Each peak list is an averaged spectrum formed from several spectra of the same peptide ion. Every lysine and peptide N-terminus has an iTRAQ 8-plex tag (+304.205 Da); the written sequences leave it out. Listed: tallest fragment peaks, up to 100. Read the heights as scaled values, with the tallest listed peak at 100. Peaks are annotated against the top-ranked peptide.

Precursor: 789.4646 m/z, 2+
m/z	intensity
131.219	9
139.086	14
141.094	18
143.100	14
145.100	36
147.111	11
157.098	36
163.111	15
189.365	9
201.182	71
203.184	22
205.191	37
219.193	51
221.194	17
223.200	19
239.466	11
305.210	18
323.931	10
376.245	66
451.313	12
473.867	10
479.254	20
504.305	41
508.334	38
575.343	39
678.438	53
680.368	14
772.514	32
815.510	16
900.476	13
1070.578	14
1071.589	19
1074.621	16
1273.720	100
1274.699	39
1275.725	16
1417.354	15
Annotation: 305.210 [whole tag]; 376.245 [b1]; 451.313 [y1]; 479.254 [b7++]; 504.305 [b2]; 508.334 [y2]; 575.343 [b3]; 678.438 [y4]; 815.510 [y5]; 900.476 [b6]; 1070.578 [b8]; 1074.621 [y8]
ID: AQASTHGIGK
Reliability: firm
Mods: only the fixed ones
Chemical formula: C54[13C]14H116N20[15N]2O20
Explained intensity: 35%
Bond coverage: 8 of 9
Species: Escherichia coli

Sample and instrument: The sample was obtained from Escherichia coli. Fragmentation was carried out by HCD.